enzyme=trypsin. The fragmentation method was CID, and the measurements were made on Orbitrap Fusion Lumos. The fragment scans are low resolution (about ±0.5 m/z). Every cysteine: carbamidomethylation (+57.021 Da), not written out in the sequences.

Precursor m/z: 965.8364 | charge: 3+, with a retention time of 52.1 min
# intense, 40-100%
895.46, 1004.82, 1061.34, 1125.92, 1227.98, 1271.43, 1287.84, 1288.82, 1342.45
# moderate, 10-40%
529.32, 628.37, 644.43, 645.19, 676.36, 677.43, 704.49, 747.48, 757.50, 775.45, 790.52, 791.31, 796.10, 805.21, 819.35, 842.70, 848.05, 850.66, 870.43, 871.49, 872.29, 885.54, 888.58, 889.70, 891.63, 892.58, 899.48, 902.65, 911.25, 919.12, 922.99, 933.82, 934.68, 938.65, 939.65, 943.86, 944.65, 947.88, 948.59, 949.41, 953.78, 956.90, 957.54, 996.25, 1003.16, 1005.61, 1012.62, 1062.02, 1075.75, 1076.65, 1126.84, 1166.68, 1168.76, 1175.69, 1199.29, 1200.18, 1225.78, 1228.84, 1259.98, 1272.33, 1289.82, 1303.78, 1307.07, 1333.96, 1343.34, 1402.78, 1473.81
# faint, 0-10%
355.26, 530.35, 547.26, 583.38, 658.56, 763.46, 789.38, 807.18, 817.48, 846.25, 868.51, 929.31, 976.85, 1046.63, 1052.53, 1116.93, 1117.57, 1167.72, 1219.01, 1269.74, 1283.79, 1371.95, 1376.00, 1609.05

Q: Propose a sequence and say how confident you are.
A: {"LVAASGFEIGNHSSTHPDLATLSTQTLK": 0.99}

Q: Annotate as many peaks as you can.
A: 355.26 [b4] | 628.37 [b7-H2O] | 677.43 [y6] | 757.50 [b8-H2O] | 763.46 [y14++] | 775.45 [b8] | 790.52 [y7] | 805.21 [b16++] | 807.18 [y15++] | 846.25 [b25+++] | 850.66 [y16++] | 888.58 [b9] | 889.70 [b9 13C] | 891.63 [y8] | 892.58 [y8 13C] | 895.46 [y26+++] | 911.25 [b18++] | 919.12 [y17++] | 944.65 [y9-H2O] | 1003.16 [b20++] | 1004.82 [y19++] | 1061.34 [y20++] | 1075.75 [y10] | 1076.65 [y10 13C] | 1125.92 [y21++] | 1199.29 [y22++] | 1227.98 [y23++] | 1271.43 [y24++] | 1283.79 [b13] | 1287.84 [y12] | 1288.82 [y12 13C] | 1307.07 [y25++] | 1342.45 [y26++] | 1609.05 [b16]

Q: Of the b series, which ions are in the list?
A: b4, b8, b9, b13, b16, b18, b20 and b25.

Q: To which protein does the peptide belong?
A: Polysaccharide deacetylase (H641_04089, U1GJT3), residues 365 to 392; the same sequence is also encoded elsewhere (other genes: 1).

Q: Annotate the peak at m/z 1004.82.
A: Ion y19++ is the peak at m/z 1004.82: the last 19 residues (GNHSSTHPDLATLSTQTLK), charge 2+.

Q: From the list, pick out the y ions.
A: y6, y7, y8, y10, y12, y14, y15, y16, y17, y19, y20, y21, y22, y23, y24, y25 and y26.